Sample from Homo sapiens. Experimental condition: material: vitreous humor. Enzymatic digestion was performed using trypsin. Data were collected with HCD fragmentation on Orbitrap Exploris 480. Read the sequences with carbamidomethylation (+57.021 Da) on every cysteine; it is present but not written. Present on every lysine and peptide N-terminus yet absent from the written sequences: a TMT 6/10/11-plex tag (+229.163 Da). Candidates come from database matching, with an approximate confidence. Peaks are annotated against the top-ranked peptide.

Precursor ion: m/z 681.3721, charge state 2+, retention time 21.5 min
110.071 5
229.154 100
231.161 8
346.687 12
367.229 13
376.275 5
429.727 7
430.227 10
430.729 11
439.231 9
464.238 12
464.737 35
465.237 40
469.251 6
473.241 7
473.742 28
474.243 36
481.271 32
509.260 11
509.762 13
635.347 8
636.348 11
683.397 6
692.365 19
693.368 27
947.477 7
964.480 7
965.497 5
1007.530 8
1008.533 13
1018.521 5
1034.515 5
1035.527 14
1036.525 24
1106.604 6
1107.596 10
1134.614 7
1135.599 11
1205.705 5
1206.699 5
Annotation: 229.15 y2+ +PL, 367.23 b1+ +H, 481.27 b2+ +N, 635.35 b4+ +PG, 692.37 b5+ +G, 1034.52 b9+, 429.73 b7-H2O++, 473.24 b8-H2O++, 110.07 immonium H
Rank 1: HNPGGPSSAVPL (98%)
Mods: only the fixed ones | Explained intensity: 33% | Bonds covered: 6 of 11 | From protein: Retinol-binding protein 3 (RBP3, P10745) | Position in protein: 480-491 | Species: Homo sapiens | Observed mass: 1360.730 Da | Specificity: one end was not made by the enzyme